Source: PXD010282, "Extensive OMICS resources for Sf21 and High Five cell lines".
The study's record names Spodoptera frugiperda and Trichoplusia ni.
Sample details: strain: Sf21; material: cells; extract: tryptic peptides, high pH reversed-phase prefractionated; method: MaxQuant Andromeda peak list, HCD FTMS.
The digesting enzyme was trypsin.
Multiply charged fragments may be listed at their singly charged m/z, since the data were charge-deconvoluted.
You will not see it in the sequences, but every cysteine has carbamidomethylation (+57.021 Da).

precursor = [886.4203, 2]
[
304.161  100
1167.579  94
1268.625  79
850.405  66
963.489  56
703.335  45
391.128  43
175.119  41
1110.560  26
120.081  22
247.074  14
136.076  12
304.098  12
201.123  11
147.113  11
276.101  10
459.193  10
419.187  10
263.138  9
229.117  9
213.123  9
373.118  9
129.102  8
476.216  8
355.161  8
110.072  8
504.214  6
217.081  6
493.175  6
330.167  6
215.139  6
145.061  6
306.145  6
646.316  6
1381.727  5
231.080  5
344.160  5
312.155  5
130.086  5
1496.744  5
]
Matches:
* SGMDLTGFLFGNIDER	near certain, 99%
PTMs: none
Molecular formula: C77H118N20O26S
Calculated mass: 1770.8247 Da
Precursor mass error: +0.8 ppm
Intensity explained: 87%
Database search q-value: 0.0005
Residues the ladder does not order: S1-G2, N12-I13
Assigned peaks: 175.12 -> y(1) | 304.16 -> y(2) | 419.19 -> y(3) | 646.32 -> y(5) | 703.34 -> y(6) | 850.41 -> y(7) | 963.49 -> y(8) | 1110.56 -> y(9) | 1167.58 -> y(10) | 1268.63 -> y(11) | 1496.74 -> y(13) | 145.06 -> b(2) | 276.10 -> b(3) | 391.13 -> b(4) | 504.21 -> b(5) | 373.12 -> b(4)-H2O | 476.22 -> a(5) | 201.12 -> internal DL-CO | 215.14 -> internal LT | 229.12 -> internal DL | 247.07 -> internal MD | 304.10 -> internal GMD | 306.15 -> internal TGF | 312.16 -> internal DLT-H2O | 330.17 -> internal DLT | 120.08 -> imm. F